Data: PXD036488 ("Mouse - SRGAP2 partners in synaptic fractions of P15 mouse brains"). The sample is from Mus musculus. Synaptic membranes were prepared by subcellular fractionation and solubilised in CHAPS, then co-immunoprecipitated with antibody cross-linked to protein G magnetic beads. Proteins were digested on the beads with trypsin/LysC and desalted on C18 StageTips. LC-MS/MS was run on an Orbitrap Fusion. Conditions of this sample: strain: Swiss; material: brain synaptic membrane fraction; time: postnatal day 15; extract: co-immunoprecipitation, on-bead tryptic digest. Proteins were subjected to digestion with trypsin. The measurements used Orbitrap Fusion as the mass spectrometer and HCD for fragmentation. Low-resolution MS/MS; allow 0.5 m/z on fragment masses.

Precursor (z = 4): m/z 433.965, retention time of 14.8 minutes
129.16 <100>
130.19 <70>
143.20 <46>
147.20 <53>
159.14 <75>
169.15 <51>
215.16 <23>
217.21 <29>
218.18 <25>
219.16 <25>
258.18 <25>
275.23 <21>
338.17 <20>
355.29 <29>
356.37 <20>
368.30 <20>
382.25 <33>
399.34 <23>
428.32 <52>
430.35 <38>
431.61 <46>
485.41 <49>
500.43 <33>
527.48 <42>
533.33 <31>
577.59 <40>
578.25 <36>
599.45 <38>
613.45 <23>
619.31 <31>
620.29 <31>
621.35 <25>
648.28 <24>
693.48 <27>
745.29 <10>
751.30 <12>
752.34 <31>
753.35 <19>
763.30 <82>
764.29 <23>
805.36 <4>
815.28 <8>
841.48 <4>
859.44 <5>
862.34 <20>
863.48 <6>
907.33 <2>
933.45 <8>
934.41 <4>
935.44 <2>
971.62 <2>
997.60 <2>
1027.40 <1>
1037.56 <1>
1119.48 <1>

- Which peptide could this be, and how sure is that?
  1) NEKLEWAVDDEEKK, 0.99

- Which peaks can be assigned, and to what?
  y1 at 147.20, y2 at 275.23, y4 at 533.33, y5 at 648.28, y6 at 763.30, y6++ at 382.25, y7 at 862.34, y7++ at 431.61, y8 at 933.45, y9 at 1119.48, b4 at 485.41, y1-H2O at 129.16, y2-NH3 at 258.18, b3-NH3 at 355.29, y12++ or y6-H2O at 745.29, imm. W at 159.14, y6 13C at 764.29, y7 13C at 863.48, y8 13C at 934.41

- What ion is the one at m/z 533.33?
  m/z 533.33, ion y4, the last 4 residues (EEKK), charge 1+.

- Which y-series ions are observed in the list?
  y1, y2, y4, y5, y6, y7, y8 and y9.

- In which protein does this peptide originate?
  PH and SEC7 domain-containing protein 3 (Psd3, Q2PFD7), residues 722 to 735.